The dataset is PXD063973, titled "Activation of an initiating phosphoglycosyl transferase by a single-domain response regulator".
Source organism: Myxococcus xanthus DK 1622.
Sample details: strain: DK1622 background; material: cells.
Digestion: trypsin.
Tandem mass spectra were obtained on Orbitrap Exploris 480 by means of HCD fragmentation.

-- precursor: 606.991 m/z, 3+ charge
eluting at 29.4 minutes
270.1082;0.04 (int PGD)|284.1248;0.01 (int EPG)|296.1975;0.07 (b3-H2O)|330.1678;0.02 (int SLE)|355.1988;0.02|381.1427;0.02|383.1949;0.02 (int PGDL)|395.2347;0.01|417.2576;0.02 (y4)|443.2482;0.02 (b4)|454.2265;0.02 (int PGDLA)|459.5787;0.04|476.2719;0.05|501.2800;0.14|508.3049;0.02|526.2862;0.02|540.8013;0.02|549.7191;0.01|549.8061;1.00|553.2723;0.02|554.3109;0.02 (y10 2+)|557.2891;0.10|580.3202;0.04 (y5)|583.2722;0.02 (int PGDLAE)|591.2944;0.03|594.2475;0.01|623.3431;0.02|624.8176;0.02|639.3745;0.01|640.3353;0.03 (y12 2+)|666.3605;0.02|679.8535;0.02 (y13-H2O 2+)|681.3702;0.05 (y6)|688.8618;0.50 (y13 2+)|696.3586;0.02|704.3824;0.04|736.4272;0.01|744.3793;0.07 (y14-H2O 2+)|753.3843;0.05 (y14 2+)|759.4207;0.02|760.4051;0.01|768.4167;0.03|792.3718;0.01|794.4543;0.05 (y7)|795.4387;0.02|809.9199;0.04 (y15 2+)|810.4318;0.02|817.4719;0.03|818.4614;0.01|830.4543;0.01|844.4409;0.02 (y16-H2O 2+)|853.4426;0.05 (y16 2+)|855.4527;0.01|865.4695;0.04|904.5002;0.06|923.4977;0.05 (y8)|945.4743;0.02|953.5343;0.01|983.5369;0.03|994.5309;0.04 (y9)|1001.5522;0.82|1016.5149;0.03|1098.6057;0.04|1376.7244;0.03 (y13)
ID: LSLEPGDLAELTYGGRK [99%]
Modifications: none; Molecular formula: C80H131N21O27; Explained intensity: 31%; Source protein: Molybdopterin oxidoreductase, iron-sulfur binding subunit (MXAN_6079, Q1CZF9); Location: 673-689; Organism: Myxococcus xanthus; Residues whose order the peaks leave open: G6-D7, G14-K17
Further peaks fit a co-eluting peptide: LPPSLLDLESK, 2+, precursor 606.35. Ions: 476.2719 -> y4, 591.2944 -> y5, 704.3824 -> y6, 736.4272 -> b7, 817.4719 -> y7, 904.5002 -> y8, 1001.5522 -> y9, 1098.6057 -> y10